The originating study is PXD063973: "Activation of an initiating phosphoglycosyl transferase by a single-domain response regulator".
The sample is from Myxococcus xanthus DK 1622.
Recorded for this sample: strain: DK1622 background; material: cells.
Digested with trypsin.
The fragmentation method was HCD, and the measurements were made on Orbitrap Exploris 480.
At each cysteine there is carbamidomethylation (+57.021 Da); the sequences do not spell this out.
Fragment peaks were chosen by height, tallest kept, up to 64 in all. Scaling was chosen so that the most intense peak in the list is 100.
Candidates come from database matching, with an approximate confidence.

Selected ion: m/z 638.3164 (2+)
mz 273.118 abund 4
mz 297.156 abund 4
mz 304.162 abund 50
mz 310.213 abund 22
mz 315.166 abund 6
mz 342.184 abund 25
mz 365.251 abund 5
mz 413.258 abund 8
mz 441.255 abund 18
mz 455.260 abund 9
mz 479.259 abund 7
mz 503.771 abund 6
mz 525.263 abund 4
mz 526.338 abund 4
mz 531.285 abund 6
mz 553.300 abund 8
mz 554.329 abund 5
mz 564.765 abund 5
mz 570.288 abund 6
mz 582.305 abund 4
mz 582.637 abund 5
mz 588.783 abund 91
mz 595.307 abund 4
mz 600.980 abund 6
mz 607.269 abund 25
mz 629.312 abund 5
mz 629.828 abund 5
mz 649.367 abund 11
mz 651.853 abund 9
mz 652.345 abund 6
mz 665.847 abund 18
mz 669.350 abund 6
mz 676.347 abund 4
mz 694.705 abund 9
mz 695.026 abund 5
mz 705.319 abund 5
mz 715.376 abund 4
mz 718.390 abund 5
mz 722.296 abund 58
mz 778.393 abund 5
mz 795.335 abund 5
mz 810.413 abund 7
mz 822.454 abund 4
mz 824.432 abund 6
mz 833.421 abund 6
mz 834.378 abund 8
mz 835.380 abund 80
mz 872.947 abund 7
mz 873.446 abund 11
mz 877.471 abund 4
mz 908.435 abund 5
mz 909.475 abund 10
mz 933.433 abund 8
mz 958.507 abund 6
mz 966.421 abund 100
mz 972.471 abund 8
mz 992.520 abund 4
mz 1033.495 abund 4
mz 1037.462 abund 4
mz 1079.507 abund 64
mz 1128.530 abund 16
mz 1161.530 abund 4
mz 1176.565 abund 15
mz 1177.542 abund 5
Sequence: VPLMIDSTDER (confident, 99%)
Mods: none | Molecular formula: C53H90N14O20S | Precursor error: +0.5 ppm | Protein: Methionine synthase (metH, Q1DAW7) | Protein positions: 404-414 | Protein's organism: Myxococcus xanthus | Measured neutral mass: 1274.618 Da
Marked peaks: 304.16 = y2; 310.21 = b3; 342.18 = int PLM; 413.26 = a4; 441.26 = b4; 588.78 = y10(2+); 607.27 = y5; 629.31 = precursor-18(2+); 722.30 = y6; 835.38 = y7; 966.42 = y8; 972.47 = b9; 1079.51 = y9; 1176.57 = y10